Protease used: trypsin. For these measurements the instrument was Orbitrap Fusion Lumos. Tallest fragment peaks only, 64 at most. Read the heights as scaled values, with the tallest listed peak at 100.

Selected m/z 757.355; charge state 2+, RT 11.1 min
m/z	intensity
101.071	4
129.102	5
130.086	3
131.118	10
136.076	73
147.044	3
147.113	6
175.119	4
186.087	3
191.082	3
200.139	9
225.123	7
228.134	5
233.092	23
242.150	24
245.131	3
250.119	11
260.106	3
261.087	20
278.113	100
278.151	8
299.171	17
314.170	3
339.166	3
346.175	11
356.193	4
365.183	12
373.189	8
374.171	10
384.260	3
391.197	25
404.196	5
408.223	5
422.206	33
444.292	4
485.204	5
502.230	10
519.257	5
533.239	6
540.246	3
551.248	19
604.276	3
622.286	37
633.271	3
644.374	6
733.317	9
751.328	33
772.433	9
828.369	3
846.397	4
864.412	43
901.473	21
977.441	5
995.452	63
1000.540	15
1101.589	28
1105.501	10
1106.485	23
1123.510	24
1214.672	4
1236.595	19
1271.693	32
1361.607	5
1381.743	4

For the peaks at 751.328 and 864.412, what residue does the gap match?
Spacing 113.084 -> leucine or isoleucine (L/I), residue mass 113.084.

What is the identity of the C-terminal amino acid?
K = lysine.

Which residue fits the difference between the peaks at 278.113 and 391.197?
The spacing comes out at 113.084. That corresponds to leucine or isoleucine (L/I), residue mass 113.084.

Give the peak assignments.
y1 147.113
y2 278.151
y3 365.183
y4 422.206
y5 551.248
y6 622.286
y7 751.328
y8 864.412
y9 995.452
y10 1123.510
y11 1236.595
b2 278.113
b3 391.197
b4 519.257
y1-H2O 129.102
y1-NH3 130.086
y4-H2O 404.196
y5-H2O 533.239
y6-H2O 604.276
y7-H2O 733.317
y8-H2O 846.397
y9-H2O 977.441
y10-H2O 1105.501
y10-NH3 1106.485
b2-H2O 260.106
b2-NH3 261.087
b3-H2O 373.189
b3-NH3 374.171
b4-NH3 502.230
b5-NH3 633.271
a2 250.119
int(NL-CO) 200.139
int(NL) 228.134
int(LQ) 242.150
int(ML) 245.131
int(LEA) 314.170
int(NLQ) 356.193
imm. Q 101.071
imm. Y 136.076

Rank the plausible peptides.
{"YNLQMLEAEGSMK": "99%"}

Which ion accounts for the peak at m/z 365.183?
m/z 365.183 is y3: the last 3 residues (SMK), charge 1+.

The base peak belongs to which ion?
The peak at m/z 278.113 is the ion b2, which here means the first 2 residues (YN), charge 1+.

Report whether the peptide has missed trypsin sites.
Missed cleavages: none.